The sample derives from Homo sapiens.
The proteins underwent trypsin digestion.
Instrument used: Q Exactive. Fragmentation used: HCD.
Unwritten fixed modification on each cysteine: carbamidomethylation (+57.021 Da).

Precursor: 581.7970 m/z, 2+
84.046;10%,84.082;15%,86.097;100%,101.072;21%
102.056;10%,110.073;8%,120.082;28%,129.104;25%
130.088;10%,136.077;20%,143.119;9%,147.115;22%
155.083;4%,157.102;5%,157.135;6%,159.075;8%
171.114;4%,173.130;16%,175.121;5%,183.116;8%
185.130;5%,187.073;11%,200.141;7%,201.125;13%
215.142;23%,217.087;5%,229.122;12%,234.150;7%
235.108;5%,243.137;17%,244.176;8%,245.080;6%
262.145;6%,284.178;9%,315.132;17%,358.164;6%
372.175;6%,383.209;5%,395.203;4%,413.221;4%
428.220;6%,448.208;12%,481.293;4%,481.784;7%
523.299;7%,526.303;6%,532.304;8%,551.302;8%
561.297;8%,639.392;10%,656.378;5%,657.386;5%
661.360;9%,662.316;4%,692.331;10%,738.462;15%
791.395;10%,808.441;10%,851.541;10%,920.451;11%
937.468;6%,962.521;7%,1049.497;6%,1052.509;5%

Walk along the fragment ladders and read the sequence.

Precursor: m/z 581.7970; charge: 2+; neutral mass: 1161.579 Da.

y ions in order from the C-terminus, measured from water plus a proton (19.018):
y1 147.115: +128.097 = K
y2 262.145: +115.030 = D
y? 448.208: +186.063 = possibly W, or A + D, or E + G (order not shown)
y? 561.297: +113.089 = L/I
y? 692.331: +131.034 = M
y? 791.395: +99.064 = V
y? 920.451: +129.056 = E
y? 1049.497: +129.046 = E
MH+ exceeds the last y ion by 113.09, corresponding to L/I

b series, reading in from the N-terminus, initial value a proton (1.007):
b2 243.137: +242.130 = possibly E + L/I, or K + N (order not shown)
b3 372.175: +129.038 = E

Sequence with mass gaps: LEEVML[186.063]DK. L is written for L/I.

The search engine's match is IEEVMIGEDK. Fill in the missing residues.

186.063 = GE (calculated 186.064)
The peptide's calculated mass is 1161.559 Da.

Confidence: 0.99
Fragment ions: 147.115 [y1], 262.145 [y2], 448.208 [y4], 561.297 [y5], 692.331 [y6], 791.395 [y7], 920.451 [y8], 1049.497 [y9], 243.137 [b2], 372.175 [b3], 129.104 [y1-H2O], 130.088 [y1-NH3], 215.142 [a2], 358.164 [internal EEV], 84.046 [imm. E-H2O], 84.082 [imm. K-NH3], 86.097 [imm. L/I], 102.056 [imm. E]